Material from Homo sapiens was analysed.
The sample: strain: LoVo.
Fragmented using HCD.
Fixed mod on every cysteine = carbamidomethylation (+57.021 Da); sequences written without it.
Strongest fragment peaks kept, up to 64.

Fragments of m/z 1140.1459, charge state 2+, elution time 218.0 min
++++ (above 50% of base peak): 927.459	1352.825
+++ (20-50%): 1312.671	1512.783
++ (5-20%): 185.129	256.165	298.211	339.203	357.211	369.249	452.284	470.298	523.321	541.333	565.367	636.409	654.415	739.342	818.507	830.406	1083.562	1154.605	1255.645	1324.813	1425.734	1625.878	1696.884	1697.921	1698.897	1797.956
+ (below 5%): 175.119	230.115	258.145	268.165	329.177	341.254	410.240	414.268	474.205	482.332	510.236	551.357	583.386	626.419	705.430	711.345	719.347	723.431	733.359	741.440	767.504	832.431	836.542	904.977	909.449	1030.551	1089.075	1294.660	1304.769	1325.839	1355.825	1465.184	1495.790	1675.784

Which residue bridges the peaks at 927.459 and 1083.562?
For a gap of 156.103, the match is arginine (R), with residue mass 156.101.

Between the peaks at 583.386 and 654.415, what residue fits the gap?
It works out to 71.029, which fits alanine (A) (residue mass 71.037).

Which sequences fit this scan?
IALALTAISLGTARPPPSMSAAGL
How sure: 0.99

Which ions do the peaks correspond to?
185.129 (b2) | 230.115 (GTA internal) | 256.165 (ALA internal) | 258.145 (SLG internal) | 298.211 (b3) | 341.254 (a4) | 357.211 (ALTA internal) | 369.249 (b4) | 482.332 (b5) | 510.236 (PPPSM internal) | 565.367 (b6-H2O) | 583.386 (b6) | 626.419 (a7) | 636.409 (b7-H2O) | 654.415 (b7) | 733.359 (y8) | 767.504 (b8) | 830.406 (y9) | 909.449 (y10-H2O) | 927.459 (y10) | 1083.562 (y11) | 1154.605 (y12) | 1255.645 (y13) | 1294.660 (y14-H2O) | 1312.671 (y14) | 1352.825 (b14) | 1425.734 (y15) | 1512.783 (y16) | 1625.878 (y17) | 1696.884 (y18) | 1797.956 (y19)

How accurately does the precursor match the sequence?
With a calculated m/z of 1140.1432, the error comes to +2.4 ppm.